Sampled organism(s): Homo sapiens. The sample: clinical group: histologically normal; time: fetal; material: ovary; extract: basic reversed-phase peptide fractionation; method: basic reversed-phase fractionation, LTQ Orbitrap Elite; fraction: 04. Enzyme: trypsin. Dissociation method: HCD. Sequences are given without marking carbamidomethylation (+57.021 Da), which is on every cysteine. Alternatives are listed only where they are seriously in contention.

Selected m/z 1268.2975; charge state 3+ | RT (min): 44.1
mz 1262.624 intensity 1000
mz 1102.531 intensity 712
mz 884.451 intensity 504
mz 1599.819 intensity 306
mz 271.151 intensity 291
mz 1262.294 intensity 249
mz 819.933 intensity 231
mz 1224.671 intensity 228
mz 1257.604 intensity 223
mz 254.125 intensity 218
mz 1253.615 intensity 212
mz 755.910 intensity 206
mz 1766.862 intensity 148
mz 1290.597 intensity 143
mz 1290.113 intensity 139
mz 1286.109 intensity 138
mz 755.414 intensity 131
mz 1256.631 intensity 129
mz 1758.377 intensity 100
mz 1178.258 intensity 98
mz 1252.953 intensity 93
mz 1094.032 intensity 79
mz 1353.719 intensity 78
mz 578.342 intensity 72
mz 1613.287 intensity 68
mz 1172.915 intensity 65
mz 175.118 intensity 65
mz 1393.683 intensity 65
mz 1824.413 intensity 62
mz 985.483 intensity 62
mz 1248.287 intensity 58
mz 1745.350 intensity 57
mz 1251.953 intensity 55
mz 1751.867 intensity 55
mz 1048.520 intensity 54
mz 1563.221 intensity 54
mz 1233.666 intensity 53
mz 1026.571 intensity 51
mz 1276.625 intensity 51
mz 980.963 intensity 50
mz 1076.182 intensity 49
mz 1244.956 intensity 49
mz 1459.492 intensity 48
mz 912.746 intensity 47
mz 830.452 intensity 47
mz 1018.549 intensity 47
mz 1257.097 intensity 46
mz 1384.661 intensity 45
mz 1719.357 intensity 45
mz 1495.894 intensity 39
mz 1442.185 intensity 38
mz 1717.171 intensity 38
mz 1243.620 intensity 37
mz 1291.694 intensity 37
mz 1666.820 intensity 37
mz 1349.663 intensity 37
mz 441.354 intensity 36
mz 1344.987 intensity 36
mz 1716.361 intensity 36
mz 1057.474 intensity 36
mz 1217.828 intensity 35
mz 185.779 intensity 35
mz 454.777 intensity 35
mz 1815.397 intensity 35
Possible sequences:
1. NRPPLPAGTNSKGPPDFSSDEEREPTPVLGSGAAAAGR | 90%
Monoisotopic mass: 3801.8670 Da
Error: +1.0 ppm
Source protein: Lamina-associated polypeptide 2, isoform alpha (TMPO, P42166)
Location: 49-86
Organism: Homo sapiens
Neutral mass: 3801.871 Da
Stretches of unproven order: N1-R2, P3-L5, P6-N10, P14-D16, F17-S18, S19-D20, P25-T26, P27-V28, L29-G37
Annotated peaks: y1+ (175.12); b2-NH3+ (254.13); b2+ (271.15); b5+ (578.34); y16++ (755.41); y16++ M+1 (755.91); y17++ (819.93); y10+ (830.45); y18++ (884.45); y20++ (985.48); b10+ (1018.55); y12+ (1026.57); y22-NH3++ (1094.03); y22++ (1102.53); y36+++ (1178.26); y14+ (1224.67); b12+ (1233.67); y25++ (1257.10); precursor-H2O+++ (1262.29); precursor-NH3+++ (1262.62); y26-H2O++ (1276.63); b24++ (1290.11); y27++ (1349.66); y15+ (1353.72); y28-NH3++ (1384.66); b16+ (1599.82); y33++ (1613.29); y36-NH3++ (1758.38); y36++ (1766.86)